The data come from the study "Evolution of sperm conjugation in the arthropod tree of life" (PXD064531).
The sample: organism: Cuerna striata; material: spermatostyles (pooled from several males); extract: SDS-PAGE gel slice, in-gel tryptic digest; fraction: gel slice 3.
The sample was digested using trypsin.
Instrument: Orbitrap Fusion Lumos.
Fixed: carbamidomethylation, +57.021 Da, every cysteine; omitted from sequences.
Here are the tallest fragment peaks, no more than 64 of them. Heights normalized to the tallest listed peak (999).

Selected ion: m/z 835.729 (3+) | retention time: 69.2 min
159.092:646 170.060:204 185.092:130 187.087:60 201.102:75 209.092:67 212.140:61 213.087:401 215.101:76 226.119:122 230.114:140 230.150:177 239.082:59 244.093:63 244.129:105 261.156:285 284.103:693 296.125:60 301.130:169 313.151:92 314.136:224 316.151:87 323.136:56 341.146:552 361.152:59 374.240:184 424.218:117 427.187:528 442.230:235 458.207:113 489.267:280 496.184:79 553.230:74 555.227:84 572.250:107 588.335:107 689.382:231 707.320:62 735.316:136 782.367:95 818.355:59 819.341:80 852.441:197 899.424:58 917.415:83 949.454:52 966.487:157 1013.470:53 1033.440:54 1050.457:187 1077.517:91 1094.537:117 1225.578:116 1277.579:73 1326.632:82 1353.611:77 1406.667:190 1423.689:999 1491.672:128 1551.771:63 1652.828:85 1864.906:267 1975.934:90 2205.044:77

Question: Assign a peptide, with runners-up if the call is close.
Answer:
#1 WNPDQPDTKPTMQNYTVDLNK	0.99

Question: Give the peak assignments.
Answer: 159.092 is imm(W) | 185.092 is int PD-CO | 212.140 is int TK-H2O | 213.087 is int PD | 215.101 is int VD | 226.119 is int QP | 230.150 is int TK | 244.093 is int DQ | 244.129 is y2-NH3 | 261.156 is y2 | 284.103 is b2-NH3 | 296.125 is int PDT-H2O | 301.130 is b2 | 314.136 is int PDT | 316.151 is int TVD | 341.146 is int PDQ | 361.152 is int TMQ | 374.240 is y3 | 442.230 is int PDTK | 458.207 is int PTMQ | 489.267 is y4 | 496.184 is b4-NH3 | 572.250 is int PTMQN | 588.335 is y5 | 689.382 is y6 | 735.316 is int PTMQNY | 818.355 is b14-H2O²⁺ | 852.441 is y7 | 949.454 is y8-NH3 | 966.487 is y8 | 1077.517 is y9-NH3 | 1094.537 is y9 | 1225.578 is y10 | 1326.632 is y11 | 1406.667 is y12-NH3 | 1423.689 is y12 | 1551.771 is y13 | 1652.828 is y14 | 1864.906 is y16 | 1975.934 is y17-NH3 | 2205.044 is y19

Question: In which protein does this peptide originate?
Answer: Succinate dehydrogenase [ubiquinone] iron-sulfur subunit, mitochondrial (g.18383, A0A1B6GN00, Cuerna arida), residues 11 to 31.

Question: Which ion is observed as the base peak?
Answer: m/z 1423.689 represents y12, namely the last 12 residues (PTMQNYTVDLNK), charge 1+.

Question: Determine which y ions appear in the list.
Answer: y2, y3, y4, y5, y6, y7, y8, y9, y10, y11, y12, y13, y14, y16 and y19.